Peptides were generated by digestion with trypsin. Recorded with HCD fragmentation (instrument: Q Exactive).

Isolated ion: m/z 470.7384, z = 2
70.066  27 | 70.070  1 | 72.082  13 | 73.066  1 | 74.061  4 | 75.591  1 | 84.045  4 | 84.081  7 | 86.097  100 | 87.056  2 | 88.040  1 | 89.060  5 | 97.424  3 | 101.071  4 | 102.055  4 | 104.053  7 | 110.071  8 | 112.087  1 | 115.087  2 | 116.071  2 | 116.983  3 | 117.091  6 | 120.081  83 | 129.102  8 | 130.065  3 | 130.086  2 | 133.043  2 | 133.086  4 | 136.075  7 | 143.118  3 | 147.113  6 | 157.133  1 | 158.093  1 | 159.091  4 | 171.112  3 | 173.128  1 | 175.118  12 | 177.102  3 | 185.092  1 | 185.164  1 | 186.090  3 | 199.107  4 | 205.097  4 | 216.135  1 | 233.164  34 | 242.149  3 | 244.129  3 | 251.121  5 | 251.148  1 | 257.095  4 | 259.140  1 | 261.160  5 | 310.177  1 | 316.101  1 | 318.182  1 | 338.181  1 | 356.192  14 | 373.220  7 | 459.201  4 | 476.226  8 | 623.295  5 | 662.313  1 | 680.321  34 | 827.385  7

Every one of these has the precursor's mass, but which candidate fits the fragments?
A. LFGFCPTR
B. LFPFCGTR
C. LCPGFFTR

A fits best. Matched b and y ions by option: 8 for A, 4 for B and 2 for C.

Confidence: very strong
Marked peaks: {"86.097": "imm L/I", "120.081": "imm F", "233.164": "a2", "680.321": "y6", "70.066": "imm P", "356.192": "y3-NH3", "175.118": "y1", "476.226": "y4", "827.385": "y7", "373.220": "y3", "261.160": "b2", "623.295": "y5", "205.097": "int FG", "459.201": "y4-NH3", "74.061": "imm T", "199.107": "int PT", "177.102": "int FG-CO", "171.112": "int PT-CO", "112.087": "imm R-NH3", "259.140": "y2-NH3", "158.093": "y1-NH3", "662.313": "y6-H2O", "318.182": "b3"}